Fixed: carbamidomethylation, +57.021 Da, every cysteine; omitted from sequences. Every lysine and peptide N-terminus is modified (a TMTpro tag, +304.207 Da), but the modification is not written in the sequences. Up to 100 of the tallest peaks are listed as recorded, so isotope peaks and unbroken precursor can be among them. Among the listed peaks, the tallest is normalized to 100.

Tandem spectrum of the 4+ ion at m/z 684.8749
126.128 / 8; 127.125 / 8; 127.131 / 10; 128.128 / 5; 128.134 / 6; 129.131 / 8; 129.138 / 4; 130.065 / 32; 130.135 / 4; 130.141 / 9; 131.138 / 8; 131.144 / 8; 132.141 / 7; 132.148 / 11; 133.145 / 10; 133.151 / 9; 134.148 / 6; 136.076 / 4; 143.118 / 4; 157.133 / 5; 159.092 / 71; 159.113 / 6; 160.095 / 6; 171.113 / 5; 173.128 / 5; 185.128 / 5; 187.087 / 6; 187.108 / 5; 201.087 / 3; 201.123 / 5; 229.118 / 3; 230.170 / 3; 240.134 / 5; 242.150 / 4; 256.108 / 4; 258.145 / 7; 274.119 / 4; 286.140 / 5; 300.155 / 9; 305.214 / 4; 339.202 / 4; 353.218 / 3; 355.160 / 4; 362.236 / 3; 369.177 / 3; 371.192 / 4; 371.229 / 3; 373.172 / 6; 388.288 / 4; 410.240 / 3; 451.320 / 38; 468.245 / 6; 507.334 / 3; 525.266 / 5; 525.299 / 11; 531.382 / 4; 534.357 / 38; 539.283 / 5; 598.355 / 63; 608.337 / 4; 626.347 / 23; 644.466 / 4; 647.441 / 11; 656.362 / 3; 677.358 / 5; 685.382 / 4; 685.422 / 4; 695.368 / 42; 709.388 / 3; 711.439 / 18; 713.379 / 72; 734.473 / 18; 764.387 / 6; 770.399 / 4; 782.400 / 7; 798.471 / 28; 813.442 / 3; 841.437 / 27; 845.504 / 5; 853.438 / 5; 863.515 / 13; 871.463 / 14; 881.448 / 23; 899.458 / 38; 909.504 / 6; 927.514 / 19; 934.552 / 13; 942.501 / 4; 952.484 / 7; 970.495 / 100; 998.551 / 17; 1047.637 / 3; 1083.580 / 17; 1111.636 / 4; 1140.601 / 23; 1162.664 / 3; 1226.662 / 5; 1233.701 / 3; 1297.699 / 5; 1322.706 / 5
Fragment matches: y1 (451.32), y2 (598.36), y3 (711.44), y4 (798.47), y5 (927.51), y6 (998.55), y7 (1111.64), y8 (1226.66), y9 (1297.70), b1 (362.24), b2 (525.30), b3 (626.35), b4 (713.38), b5 (899.46), b6 (970.50), b7 (1083.58), b8 (1140.60), y2-CH4SO (534.36), y3-CH4SO (647.44), y4-CH4SO (734.47), y5-CH4SO (863.52), y5-H2O (909.50), y6-CH4SO (934.55), y7-CH4SO (1047.64), y8-CH4SO (1162.66), y9-CH4SO (1233.70), b3-H2O (608.34), b4-H2O (695.37), b5-H2O (881.45), b6-H2O (952.48), b10-H2O (1322.71), a4 (685.38), a5 (871.46), a6 (942.50), int. IG-CO (143.12), int. AI-CO (157.13), int. SV-CO (159.11), int. IG (171.11), int. LS-CO (173.13), int. AI (185.13), int. SV (187.11), int. AE (201.09), int. LS (201.12), int. DL (229.12), int. GLS-H2O (240.13), int. AIG (242.15), int. SW-H2O (256.11), int. GLS (258.15), int. SW (274.12), int. VAD (286.14), int. ADL (300.16), int. ADLA (371.19), int. IGLS (371.23), int. SVAD (373.17), Y immonium (136.08), W immonium (159.09), tag ion (305.21), reporter ion (126.13), reporter ion (127.13), reporter ion (127.13), reporter ion (128.13), reporter ion (128.13), reporter ion (129.13), reporter ion (129.14), reporter ion (130.14), reporter ion (130.14), reporter ion (131.14), reporter ion (131.14), reporter ion (132.14), reporter ion (132.15), reporter ion (133.15), reporter ion (133.15), reporter ion (134.15), W immonium 13C (160.10)
Best hit: GYTSWAIGLSVADLAESIM(+15.99)K (prob. 99%)
Mods: oxidation on M19
Molecular formula: C111[13C]14H200N24[15N]4O37S
Mass error: +0.1 ppm
Intensity explained: 86%
Cleavages seen: 17 of 19
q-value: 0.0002
Precursor neutral mass: 2735.470 Da
Stretches of unproven order: L9-V11

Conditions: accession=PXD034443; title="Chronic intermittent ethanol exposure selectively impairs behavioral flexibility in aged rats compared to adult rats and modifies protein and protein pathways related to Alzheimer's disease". The sample under study is from Rattus norvegicus. Recorded for this sample: material: hippocampus; time: young adult (8 weeks old at start); tmt mix: ethanol gavage and water gavage rats; fraction: 13. Enzymatic digestion was performed using trypsin. Instrument = Q Exactive HF.